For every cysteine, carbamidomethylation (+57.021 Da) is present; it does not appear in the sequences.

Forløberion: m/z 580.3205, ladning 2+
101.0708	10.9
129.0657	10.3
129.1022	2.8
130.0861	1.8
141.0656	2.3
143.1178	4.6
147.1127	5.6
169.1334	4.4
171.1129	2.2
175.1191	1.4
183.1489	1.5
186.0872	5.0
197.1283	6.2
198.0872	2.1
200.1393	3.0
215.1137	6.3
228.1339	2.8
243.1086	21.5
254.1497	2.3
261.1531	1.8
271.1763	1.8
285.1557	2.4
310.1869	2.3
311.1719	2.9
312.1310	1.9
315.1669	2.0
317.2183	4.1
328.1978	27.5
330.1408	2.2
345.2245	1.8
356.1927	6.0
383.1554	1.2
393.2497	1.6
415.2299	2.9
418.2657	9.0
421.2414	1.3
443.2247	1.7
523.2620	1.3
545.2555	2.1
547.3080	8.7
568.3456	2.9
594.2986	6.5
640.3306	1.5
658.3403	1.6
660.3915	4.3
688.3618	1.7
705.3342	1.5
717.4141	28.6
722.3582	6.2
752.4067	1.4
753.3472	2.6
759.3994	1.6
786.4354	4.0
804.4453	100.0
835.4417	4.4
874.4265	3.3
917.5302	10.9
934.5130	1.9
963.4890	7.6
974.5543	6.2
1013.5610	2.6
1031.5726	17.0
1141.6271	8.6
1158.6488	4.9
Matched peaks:
- y1 +K, 147.1127
- y3 +GI, 317.2183
- y4 +T, 418.2657
- y5 +E, 547.3080
- y6 +I, 660.3915
- y7 +G, 717.4141
- y8 +S, 804.4453
- y9 +I, 917.5302
- y10 +G, 974.5543
- y11 +G, 1031.5726
- b2 +GA, 129.0657
- b3 +G, 186.0872
- b4 +G, 243.1086
- b5 +I, 356.1927
- b6 +S, 443.2247
- y1-H2O, 129.1022
- y1-NH3, 130.0861
- y8-H2O, 786.4354
- y11-H2O, 1013.5610
- a2, 101.0708
- a4, 215.1137
- a5, 328.1978
- a6, 415.2299
- internal GI-CO, 143.1178
- internal GI, 171.1129
- internal GGI, 228.1339
- internal GGIS, 315.1669
Best hit: GAGGISGIETGIK
Posterior probability: 0.99
Modified residues: none; Precursor error: +1.7 ppm; Share of listed intensity explained: 75%; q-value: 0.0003; Neutral mass: 1158.626 Da

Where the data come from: This sample is of Nicotiana benthamiana origin. The peptides come from proteins digested with trypsin. Multiply charged fragments may be listed at their singly charged m/z, since the data were charge-deconvoluted.